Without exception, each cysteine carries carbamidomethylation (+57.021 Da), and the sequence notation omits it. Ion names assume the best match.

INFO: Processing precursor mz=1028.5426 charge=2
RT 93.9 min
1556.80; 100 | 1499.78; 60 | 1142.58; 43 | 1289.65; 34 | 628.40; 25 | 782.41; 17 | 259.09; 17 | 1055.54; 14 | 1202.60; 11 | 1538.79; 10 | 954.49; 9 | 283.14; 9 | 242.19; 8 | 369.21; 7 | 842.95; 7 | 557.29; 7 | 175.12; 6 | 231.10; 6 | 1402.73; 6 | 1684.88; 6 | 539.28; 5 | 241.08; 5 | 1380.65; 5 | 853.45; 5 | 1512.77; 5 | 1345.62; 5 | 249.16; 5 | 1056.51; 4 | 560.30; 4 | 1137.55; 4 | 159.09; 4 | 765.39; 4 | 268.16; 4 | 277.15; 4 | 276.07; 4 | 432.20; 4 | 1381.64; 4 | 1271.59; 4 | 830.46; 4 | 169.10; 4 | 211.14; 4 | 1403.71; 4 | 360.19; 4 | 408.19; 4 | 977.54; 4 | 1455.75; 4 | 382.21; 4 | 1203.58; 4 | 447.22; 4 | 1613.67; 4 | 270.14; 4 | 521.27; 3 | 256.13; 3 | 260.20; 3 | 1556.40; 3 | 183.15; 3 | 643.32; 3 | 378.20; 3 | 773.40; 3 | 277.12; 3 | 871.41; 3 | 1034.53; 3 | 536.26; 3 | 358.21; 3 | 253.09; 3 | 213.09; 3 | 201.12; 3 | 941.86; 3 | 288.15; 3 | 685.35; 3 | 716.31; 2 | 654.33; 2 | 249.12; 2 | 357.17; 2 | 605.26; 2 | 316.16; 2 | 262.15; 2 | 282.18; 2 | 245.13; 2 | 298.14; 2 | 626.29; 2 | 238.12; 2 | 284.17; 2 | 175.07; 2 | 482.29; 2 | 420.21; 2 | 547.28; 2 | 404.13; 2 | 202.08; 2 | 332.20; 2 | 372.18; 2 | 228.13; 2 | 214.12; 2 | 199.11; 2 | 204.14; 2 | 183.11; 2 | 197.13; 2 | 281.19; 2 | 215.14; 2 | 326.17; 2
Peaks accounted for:
  175.12 y1
  262.15 y2
  685.35 y5
  782.41 y6
  853.45 y7
  954.49 y8
  1055.54 y9
  1142.58 y10
  1289.65 y11
  1402.73 y12
  1499.78 y13
  1556.80 y14
  1684.88 y15
  842.95 y15(2+)
  259.09 b2
  372.18 b3
  557.29 b5
  654.33 b6
  245.13 y2-NH3
  358.21 y3-NH3
  521.27 y4-NH3
  765.39 y6-NH3
  1538.79 y14-H2O
  241.08 b2-H2O
  539.28 b5-H2O
  231.10 a2
  169.10 internal AP
  183.11 internal LS-H2O
  201.12 internal LS
  211.14 internal PL
  242.19 internal LK
  249.16 internal YL-CO
  268.16 internal GPL
  270.14 internal TAP
  277.15 internal YL
  316.16 internal APF
First choice: EELKGPLFSTTAPFYLSR
Est. probability: 0.99
Alternatives: nothing close
Mods: none
Monoisotopic mass: 2055.0677 Da
Share of listed intensity explained: 64%
Backbone bonds with an ion: 14 of 17
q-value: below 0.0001
Precursor neutral mass: 2055.071 Da

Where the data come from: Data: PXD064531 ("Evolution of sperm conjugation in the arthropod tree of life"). Proteins were cut into peptides with trypsin. These spectra were measured on Orbitrap Fusion Lumos.